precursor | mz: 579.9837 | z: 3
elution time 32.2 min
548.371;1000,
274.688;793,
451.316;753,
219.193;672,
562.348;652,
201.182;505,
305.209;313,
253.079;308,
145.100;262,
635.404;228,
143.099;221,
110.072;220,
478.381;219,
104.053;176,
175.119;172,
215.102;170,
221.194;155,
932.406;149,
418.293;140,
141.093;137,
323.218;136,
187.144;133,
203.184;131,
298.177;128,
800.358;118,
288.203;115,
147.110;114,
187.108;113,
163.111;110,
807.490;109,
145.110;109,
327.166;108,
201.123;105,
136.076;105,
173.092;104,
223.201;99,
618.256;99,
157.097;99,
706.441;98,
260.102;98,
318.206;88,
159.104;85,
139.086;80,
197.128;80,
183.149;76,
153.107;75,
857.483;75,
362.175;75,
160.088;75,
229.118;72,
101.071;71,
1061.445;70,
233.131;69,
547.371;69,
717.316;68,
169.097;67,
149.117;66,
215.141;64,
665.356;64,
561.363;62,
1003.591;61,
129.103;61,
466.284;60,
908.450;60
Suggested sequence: VDMQSGVTITASPK[+304.2054], probability 99%
Formula: C67[13C]7H128N19[15N]O25S; Calculated mass: 1736.9285 Da; Mass error: +0.4 ppm; Explained intensity: 35%; Backbone bonds with an ion: 8 of 13; Protein match: Large ribosomal subunit protein uL6 (C7M84_012388, A0A3R7M1R2); Taxon: Penaeus vannamei; Precursor neutral mass: 1736.929 Da; Residues whose order the peaks leave open: V1-D2, M3-G6, T8-I9
Assigned peaks:
101.071 imm(Q)
104.053 imm(M)
187.108 a2+
215.102 b2+
274.688 y2++
318.206 y3++
451.316 y1+
548.371 y2+
618.256 b6+
635.404 y3+
706.441 y4+
717.316 b7+
800.358 b8-H2O+
807.490 y5+

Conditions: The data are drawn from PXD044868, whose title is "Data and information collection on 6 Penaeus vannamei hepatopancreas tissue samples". This one is from Penaeus vannamei. Conditions of this sample: material: hepatopancreas; treatment: white spot syndrome virus infection; time: 12 h post infection. The proteins had been digested by trypsin. Note that the instrument was Q Exactive HF.